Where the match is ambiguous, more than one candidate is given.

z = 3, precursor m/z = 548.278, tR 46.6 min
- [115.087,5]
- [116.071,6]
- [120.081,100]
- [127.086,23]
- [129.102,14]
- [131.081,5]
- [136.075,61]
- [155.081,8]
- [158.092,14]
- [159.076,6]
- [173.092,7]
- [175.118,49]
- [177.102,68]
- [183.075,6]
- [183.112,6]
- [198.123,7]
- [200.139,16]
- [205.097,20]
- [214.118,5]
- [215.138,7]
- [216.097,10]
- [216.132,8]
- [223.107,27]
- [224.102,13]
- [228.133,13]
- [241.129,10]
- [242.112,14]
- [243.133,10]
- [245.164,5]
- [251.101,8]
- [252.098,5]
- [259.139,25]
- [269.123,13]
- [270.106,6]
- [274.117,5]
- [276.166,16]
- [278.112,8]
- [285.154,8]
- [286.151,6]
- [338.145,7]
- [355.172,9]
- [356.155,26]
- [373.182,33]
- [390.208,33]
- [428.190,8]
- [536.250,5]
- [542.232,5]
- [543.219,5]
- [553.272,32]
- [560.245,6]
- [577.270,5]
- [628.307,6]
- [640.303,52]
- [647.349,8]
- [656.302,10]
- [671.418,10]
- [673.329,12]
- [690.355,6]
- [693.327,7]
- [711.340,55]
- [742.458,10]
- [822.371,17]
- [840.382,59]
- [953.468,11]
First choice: no reliable match
Precursor neutral mass: 1641.812 Da

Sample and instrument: enzyme=trypsin. Fragmentation method: HCD.